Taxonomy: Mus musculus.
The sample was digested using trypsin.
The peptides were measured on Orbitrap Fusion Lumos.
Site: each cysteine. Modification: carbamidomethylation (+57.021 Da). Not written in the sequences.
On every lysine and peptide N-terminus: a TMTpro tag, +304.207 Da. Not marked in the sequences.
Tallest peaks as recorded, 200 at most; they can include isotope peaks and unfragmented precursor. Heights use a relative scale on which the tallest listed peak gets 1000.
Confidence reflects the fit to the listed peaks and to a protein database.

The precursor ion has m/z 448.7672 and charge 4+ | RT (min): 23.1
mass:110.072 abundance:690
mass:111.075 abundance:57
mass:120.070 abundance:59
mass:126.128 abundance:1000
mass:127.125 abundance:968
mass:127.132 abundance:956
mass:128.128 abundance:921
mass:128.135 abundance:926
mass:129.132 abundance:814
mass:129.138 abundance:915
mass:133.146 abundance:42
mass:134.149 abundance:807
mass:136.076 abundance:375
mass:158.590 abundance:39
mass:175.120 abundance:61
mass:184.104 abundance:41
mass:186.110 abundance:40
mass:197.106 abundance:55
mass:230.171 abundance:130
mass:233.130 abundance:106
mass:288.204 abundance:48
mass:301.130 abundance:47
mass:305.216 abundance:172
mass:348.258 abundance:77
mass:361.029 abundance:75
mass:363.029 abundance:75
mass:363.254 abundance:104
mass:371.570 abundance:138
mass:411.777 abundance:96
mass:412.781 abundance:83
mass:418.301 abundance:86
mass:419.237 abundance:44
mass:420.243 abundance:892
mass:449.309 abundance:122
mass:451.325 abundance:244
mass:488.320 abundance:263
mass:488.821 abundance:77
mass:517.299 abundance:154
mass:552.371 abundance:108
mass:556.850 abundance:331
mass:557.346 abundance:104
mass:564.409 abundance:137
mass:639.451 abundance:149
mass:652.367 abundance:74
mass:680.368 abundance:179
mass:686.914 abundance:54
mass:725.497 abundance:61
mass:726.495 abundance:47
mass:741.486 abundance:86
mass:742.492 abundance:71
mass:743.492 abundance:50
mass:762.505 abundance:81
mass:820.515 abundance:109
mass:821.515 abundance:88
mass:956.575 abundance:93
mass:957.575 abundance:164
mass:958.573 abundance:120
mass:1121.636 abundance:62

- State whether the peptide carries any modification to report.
  No reportable modification.

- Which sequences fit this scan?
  {"DPYHGRPLTK": "99%"}

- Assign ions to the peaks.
  reporter ion	126.128
reporter ion	127.125
reporter ion	127.132
reporter ion	128.135
reporter ion	128.128
reporter ion	129.138
b1	420.243
reporter ion	129.132
reporter ion	134.149
immonium H	110.072
immonium Y	136.076
y7^2+	556.850
y6^2+	488.320
y1	451.325
b3	680.368
cleaved tag	305.216
b2	517.299
y7^3+	371.570
y2	552.371
y4	762.505
y6^2+ isotope	488.821
a3	652.367
immonium H isotope	111.075
y9^2+	686.914
int YH	301.130
reporter ion	133.146

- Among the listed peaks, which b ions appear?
  b1, b2 and b3.

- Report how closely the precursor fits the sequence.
  The theoretical m/z is 448.7645, which gives an error of +6.0 ppm.